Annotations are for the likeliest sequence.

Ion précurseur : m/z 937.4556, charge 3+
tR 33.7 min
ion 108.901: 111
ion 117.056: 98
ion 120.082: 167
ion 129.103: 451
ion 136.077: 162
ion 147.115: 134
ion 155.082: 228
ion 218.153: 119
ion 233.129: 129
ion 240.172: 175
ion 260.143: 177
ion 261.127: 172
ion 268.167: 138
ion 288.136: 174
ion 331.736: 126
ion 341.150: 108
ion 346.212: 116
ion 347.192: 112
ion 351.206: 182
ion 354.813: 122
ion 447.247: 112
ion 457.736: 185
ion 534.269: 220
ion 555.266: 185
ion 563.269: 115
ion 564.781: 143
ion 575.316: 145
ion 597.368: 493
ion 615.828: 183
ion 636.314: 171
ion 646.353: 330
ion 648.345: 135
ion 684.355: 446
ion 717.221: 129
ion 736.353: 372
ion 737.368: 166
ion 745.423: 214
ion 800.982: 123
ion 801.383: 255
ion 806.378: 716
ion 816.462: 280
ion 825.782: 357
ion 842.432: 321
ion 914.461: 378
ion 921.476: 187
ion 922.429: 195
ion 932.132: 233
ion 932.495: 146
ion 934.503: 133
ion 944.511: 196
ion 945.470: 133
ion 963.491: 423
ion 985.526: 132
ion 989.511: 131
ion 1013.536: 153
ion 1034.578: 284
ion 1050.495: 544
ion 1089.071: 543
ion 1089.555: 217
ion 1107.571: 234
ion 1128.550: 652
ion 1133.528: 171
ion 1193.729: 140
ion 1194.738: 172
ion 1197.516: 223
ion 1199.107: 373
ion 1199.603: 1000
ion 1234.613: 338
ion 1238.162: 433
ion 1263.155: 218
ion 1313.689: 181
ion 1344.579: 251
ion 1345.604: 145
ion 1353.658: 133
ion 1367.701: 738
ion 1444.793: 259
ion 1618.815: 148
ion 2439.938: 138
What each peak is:
y1	147.115
y2	218.153
y3	347.192
y6	736.353
y8	922.429
y10	1050.495
y11	1197.516
y12	1344.579
y15²⁺	806.378
b7	801.383
b8	914.461
b8²⁺	457.736
b9	1013.536
b10	1128.550
b10²⁺	564.781
b11	1199.603
b13	1353.658
y1-H2O	129.103
int(PGI)	268.167
int(DAPG)	341.150
F immonium	120.082
Y immonium	136.077
Possible sequences: {"AERDLSELVDAPGIFM[Oxidation]GADAPYEEAK": 0.99}
Chemical formula: C122H188N30O44S
Monoisotopic mass: 2809.3116 Da
Mass error: +11.9 ppm
Matched intensity: 35%
Cleavages seen: 14 of 25
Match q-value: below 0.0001
Organism: Acididesulfobacillus acetoxydans
Neutral mass: 2809.345 Da
Order taken from the database: A1-E7, P12-G13, G17-A18, D19-A20, P21-E23
Likely also present: KESLTATMTPLGTLPYYQAVAQTAQK/3 at m/z 937.84, with y3 346.212, y5 575.316, y6 646.353, y7 745.423, y8 816.462, b9 963.491, y12 1367.701

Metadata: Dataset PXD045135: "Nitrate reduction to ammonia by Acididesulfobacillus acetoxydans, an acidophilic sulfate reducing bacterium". Species: Acididesulfobacillus acetoxydans. Sample conditions: strain: DSM 29876; material: cells; medium: anoxic basal medium with glycerol and yeast extract; time: mid-exponential phase; treatment: nitrate as electron acceptor (20 mM nitrate). Proteolytic enzyme: trypsin. Instrument: Orbitrap Exploris 480 (fragmentation by HCD).